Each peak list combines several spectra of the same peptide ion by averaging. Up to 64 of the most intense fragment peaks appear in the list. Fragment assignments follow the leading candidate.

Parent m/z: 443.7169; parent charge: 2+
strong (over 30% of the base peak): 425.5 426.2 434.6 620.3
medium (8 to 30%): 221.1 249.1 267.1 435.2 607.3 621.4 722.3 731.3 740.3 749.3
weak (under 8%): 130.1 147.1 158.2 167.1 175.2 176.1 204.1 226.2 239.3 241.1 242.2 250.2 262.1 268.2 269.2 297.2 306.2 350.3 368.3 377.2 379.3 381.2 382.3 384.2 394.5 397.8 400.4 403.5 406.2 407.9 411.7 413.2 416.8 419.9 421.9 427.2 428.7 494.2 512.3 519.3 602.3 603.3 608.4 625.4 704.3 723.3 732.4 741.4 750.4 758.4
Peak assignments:
y1-NH3	130.1
y1	147.1
b2-H2O	249.1
y2	262.1
b2	267.1
precursor-H2O++	434.6
b5-H2O	494.2
b5	512.3
y5	519.3
y6-H2O	602.3
b6-H2O	607.3
b6-H2O isotope	608.4
y6	620.3
y6 isotope	621.4
b6	625.4
b7-H2O	722.3
y7-H2O	731.3
b7	740.3
b7 isotope	741.4
y7	749.3
y7 isotope	750.4
Assignment: HETGSIDK
Assignment confidence: 0.99
Bonds covered: 6 of 7 | From protein: Glutamine synthetase (gln1, Q09179) | Location: 301-308 | Order not fixed by the main ion series: G4-S5

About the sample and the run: The sample under study is from Schizosaccharomyces pombe. Note that fragmentation was by CID. Fragments were measured at unit resolution, so match them within 0.5 m/z.